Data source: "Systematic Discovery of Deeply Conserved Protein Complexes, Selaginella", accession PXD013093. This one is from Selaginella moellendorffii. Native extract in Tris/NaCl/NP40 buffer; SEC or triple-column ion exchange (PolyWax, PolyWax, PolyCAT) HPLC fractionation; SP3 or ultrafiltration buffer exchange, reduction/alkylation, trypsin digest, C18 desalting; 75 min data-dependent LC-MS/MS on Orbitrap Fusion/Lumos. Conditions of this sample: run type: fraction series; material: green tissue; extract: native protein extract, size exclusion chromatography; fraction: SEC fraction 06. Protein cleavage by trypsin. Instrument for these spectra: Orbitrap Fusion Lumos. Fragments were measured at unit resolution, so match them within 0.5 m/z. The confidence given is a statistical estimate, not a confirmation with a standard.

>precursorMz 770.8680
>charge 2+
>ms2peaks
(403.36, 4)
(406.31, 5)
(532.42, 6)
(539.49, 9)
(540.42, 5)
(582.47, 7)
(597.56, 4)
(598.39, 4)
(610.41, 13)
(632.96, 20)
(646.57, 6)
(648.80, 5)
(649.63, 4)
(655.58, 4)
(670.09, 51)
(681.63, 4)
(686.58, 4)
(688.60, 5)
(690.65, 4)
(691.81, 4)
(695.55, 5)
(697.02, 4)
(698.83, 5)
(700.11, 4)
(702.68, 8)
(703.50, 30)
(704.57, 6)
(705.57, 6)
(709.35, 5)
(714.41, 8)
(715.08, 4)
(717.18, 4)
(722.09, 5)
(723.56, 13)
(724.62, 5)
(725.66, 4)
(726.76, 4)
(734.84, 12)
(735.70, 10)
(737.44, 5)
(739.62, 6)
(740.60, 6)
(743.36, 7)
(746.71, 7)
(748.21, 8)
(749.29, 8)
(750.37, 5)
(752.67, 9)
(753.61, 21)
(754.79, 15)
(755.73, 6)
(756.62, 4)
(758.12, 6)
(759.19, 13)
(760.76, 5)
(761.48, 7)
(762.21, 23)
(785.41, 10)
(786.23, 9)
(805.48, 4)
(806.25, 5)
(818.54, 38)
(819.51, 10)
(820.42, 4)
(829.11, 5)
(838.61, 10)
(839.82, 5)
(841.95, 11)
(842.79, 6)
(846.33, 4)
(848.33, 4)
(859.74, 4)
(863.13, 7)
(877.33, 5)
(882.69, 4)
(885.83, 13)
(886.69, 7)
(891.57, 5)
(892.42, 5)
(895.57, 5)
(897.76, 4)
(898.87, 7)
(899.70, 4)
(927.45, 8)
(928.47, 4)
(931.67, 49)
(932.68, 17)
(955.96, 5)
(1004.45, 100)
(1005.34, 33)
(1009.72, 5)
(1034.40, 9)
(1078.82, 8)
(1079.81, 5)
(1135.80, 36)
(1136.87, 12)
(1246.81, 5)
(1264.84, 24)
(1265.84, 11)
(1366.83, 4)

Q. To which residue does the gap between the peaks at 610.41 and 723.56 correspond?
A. A gap of 113.15 fits leucine or isoleucine (L/I), residue mass 113.08.

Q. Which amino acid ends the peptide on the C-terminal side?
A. Arginine (R).

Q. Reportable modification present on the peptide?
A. The answer is no.

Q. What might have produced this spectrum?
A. IYEGFLDGNELDR [0.99]

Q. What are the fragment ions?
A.
y3+ 403.36
y4+ 532.42
y5+ 646.57
y6+ 703.50
y7+ 818.54
y8+ 931.67
y10+ 1135.80
y11+ 1264.84
y11++ 632.96
y12++ 714.41
b3+ 406.31
b5+ 610.41
b6+ 723.56
b7+ 838.61
b8+ 895.57
b9+ 1009.72
b12+ 1366.83
y11-H2O+ 1246.81
a5+ 582.47
a6+ 695.55
prec-H2O++ 762.21
y6+ iso1 704.57
b6+ iso1 724.62
y7+ iso1 819.51
y8+ iso1 932.68
y10+ iso1 1136.87
y11+ iso1 1265.84